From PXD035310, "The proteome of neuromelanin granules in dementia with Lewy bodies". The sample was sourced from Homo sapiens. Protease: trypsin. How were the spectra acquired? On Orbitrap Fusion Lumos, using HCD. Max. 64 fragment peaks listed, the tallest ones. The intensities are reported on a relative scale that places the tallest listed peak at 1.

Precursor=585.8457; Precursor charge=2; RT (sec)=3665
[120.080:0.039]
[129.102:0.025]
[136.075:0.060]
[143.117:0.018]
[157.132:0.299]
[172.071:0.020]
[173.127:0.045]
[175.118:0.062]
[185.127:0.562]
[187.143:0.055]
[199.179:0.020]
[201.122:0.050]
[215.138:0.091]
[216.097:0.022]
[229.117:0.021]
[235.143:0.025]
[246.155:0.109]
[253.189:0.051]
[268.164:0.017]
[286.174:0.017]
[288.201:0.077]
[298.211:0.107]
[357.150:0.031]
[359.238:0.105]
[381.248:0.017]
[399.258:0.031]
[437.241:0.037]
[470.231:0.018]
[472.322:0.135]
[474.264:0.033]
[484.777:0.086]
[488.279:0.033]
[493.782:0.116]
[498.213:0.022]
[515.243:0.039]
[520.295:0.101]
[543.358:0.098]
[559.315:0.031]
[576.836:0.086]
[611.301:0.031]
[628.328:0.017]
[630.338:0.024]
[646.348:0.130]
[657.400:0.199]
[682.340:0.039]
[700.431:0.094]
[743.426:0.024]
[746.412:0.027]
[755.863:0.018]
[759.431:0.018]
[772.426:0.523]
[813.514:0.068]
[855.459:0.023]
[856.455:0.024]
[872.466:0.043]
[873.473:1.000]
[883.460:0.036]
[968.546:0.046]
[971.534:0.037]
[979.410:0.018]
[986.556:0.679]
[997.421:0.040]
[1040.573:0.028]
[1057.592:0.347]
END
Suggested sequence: IALTDNALIAR, 99%
PTMs: none; Theoretical neutral mass: 1169.6768 Da; Mass error: +0.0 ppm; Explained intensity: 80%; Bond coverage: 10 of 10; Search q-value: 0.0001; From protein: Large ribosomal subunit protein uL30 (RPL7, P18124); Protein positions: 167-177; Protein's organism: Homo sapiens; Precursor neutral mass: 1169.677 Da; Order taken from the database: none
Ion assignments:
157.132 a(2)+
175.118 y(1)+
185.127 b(2)+
187.143 int. LT-CO
215.138 int. LT
246.155 y(2)+
268.164 int. ALT-H2O
286.174 int. ALT
298.211 b(3)+
359.238 y(3)+
381.248 b(4)-H2O+
399.258 b(4)+
437.241 y(8)++
472.322 y(4)+
484.777 y(9)-H2O++
493.782 y(9)++
520.295 y(10)-H2O++
543.358 y(5)+
576.836 prec-H2O++
611.301 b(6)-NH3+
628.328 b(6)+
657.400 y(6)+
682.340 b(7)-NH3+
772.426 y(7)+
855.459 y(8)-H2O+
856.455 y(8)-NH3+
873.473 y(8)+
968.546 y(9)-H2O+
986.556 y(9)+
1040.573 y(10)-NH3+
1057.592 y(10)+